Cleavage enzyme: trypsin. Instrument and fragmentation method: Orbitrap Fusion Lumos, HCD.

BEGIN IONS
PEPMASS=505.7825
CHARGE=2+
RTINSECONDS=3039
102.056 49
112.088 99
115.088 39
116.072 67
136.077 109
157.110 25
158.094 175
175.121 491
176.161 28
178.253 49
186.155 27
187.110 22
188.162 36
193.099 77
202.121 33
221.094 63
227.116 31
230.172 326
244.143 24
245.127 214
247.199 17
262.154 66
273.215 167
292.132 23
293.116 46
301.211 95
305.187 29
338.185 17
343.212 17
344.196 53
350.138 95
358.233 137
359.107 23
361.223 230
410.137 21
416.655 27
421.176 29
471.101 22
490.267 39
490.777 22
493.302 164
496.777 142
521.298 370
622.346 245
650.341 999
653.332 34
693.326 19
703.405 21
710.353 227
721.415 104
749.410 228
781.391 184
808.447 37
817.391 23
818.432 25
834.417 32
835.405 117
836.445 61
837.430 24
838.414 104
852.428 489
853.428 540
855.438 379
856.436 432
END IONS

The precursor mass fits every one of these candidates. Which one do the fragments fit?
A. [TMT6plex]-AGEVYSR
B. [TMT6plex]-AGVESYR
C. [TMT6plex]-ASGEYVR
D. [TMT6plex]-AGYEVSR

Answer: D
How many b and y ions match? 8 for A, 7 for B, 4 for C and 12 for D.

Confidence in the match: 0.99
Labelled peaks:
m/z 102.056: Imm-E
m/z 112.088: Imm-R-NH3
m/z 136.077: Imm-Y
m/z 157.110: y1-H2O
m/z 158.094: y1-NH3
m/z 175.121: y1
m/z 187.110: internal VS
m/z 193.099: internal GY-CO
m/z 221.094: internal GY
m/z 230.172: cleaved tag
m/z 244.143: y2-H2O
m/z 245.127: y2-NH3
m/z 262.154: y2
m/z 273.215: a1
m/z 293.116: internal YE
m/z 301.211: b1
m/z 343.212: y3-H2O
m/z 344.196: y3-NH3
m/z 350.138: internal GYE
m/z 358.233: b2
m/z 361.223: y3
m/z 490.267: y4
m/z 493.302: a3
m/z 496.777: p-H2O²⁺
m/z 521.298: b3
m/z 622.346: a4
m/z 650.341: b4
m/z 653.332: y5
m/z 693.326: y6-NH3
m/z 710.353: y6
m/z 721.415: a5
m/z 749.410: b5
m/z 808.447: a6
m/z 818.432: b6-H2O
m/z 836.445: b6